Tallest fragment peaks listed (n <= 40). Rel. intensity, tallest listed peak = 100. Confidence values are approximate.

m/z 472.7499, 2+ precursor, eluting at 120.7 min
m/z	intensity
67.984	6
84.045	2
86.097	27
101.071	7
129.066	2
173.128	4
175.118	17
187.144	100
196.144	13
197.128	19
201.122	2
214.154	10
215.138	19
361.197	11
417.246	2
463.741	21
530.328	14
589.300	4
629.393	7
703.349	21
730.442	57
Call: QINDLWR (0.98)
PTMs: none; Error: -2.5 ppm; Explained intensity: 33%; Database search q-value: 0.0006; Protein: Type IV piliation protein (ycgB, Q88QU1); Location: 209-215; Taxon: Pseudomonas putida; Neutral mass: 943.485 Da
Identified fragments: 175.118 -> y1, 361.197 -> y2, 589.300 -> y4, 703.349 -> y5, 101.071 -> a1, 214.154 -> a2, 463.741 -> p-H2O++, 84.045 -> immonium Q-NH3, 86.097 -> immonium L/I

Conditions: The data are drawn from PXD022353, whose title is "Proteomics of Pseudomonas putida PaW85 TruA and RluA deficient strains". The material is from Pseudomonas putida KT2440. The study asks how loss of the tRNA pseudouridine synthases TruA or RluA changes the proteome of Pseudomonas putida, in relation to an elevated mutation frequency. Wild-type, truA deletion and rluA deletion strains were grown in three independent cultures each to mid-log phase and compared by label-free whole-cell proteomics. The sample: strain: PaW85 (KT2440 isogenic); material: whole cells; genotype: rluA deletion; medium: M9 glucose + casamino acids; time: mid-log phase. The digest was prepared with trypsin. The measurements were made on LTQ Orbitrap XL.